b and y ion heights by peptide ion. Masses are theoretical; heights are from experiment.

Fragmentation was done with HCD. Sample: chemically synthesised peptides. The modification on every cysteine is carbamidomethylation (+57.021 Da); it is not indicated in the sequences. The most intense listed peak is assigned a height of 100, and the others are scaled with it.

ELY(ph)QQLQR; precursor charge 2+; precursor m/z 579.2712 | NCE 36
175.1190	94	y1
243.1339	13	b2
303.1775	91	y2
416.2616	100	y3
544.3202	88	y4
672.3787	85	y5
915.4084	88	y6
1028.4924	2	y7

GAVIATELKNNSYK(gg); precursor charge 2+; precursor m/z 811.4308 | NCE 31
129.0659	3	b2
228.1343	100	b3
261.1557	76	y1
341.2183	23	b4
412.2554	12	b5
424.2191	29	y2
442.2660	1	b9²⁺
511.2511	14	y3
513.3031	4	b6
605.8068	5	y9²⁺
625.2940	10	y4
641.3253	8	y10²⁺
642.3457	7	b7
697.8674	9	y11²⁺
739.3369	13	y5
747.4016	2	y12²⁺
755.4298	5	b8
782.9201	4	y13²⁺
867.4319	33	y6
980.5160	31	y7
997.5677	4	b10
1109.5586	19	y8
1111.6106	6	b11
1198.6426	7	b12
1210.6062	46	y9
1281.6433	47	y10
1361.7059	5	b13
1394.7274	14	y11

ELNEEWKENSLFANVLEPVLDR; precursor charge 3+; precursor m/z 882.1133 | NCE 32
175.1190	22	y1
243.1339	8	b2
290.1459	4	y2
300.1792	3	y5²⁺
357.1768	4	b3
403.2299	5	y3
486.2195	3	b4
502.2984	2	y4
599.3511	84	y5
615.2620	7	b5
630.2806	6	b10²⁺
686.8226	2	b11²⁺
728.3937	39	y6
760.3568	3	b12²⁺
801.3414	9	b6
841.4778	100	y7
902.4310	5	b15²⁺
940.5462	19	y8
1015.5389	2	y17²⁺
1023.4944	1	b17²⁺
1054.5891	30	y9
1058.4789	3	b8
1125.6262	21	y10
1172.5219	4	b9
1259.5538	9	b10
1272.6947	12	y11
1372.6379	6	b11
1704.7864	2	b14

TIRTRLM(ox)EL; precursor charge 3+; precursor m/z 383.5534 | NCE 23
132.1019	7	y1
314.6981	2	b5²⁺
371.2401	3	b3
444.7578	36	b7²⁺
467.7606	3	y7²⁺
509.2791	100	b8²⁺
524.3026	2	y8²⁺